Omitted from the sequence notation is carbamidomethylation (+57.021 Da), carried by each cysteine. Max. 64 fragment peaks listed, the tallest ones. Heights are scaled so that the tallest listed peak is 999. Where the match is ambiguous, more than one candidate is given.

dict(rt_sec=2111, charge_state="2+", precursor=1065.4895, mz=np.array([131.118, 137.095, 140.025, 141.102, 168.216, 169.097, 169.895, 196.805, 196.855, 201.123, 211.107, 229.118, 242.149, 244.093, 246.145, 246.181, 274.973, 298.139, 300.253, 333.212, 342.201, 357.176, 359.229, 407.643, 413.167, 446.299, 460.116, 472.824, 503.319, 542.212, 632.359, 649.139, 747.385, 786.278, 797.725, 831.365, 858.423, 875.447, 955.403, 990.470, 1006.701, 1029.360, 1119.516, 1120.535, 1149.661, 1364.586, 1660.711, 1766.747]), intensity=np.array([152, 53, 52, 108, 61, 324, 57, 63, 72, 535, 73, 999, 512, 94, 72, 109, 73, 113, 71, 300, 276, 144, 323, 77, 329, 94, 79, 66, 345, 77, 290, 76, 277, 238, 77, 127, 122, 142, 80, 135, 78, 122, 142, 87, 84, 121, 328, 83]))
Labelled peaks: internal PA-CO 141.102, internal PA 169.097, a2 201.123, b2-H2O 211.107, b2 229.118, internal IQ 242.149, internal DQ 244.093, y2 246.181, internal PAE 298.139, y3 333.212, b3 342.201, internal DIQ 357.176, internal PAED 413.167, y4 446.299, y5 503.319, y6 632.359, y7 747.385, y8-NH3 858.423, y8 875.447, y9 990.470, y10 1119.516, y15 1660.711
Shortlist:
  IDIQPAEDEEDQDEGLSVK, probability 99%
Modified residues: none | Formula: C88H140N22O39 | Calculated monoisotopic mass: 2128.9648 Da | Matched intensity: 70% | Bond coverage: 12 of 18 | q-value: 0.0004 | Measured neutral mass: 2128.964 Da

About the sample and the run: Protease used: trypsin. Data were collected on Orbitrap Fusion.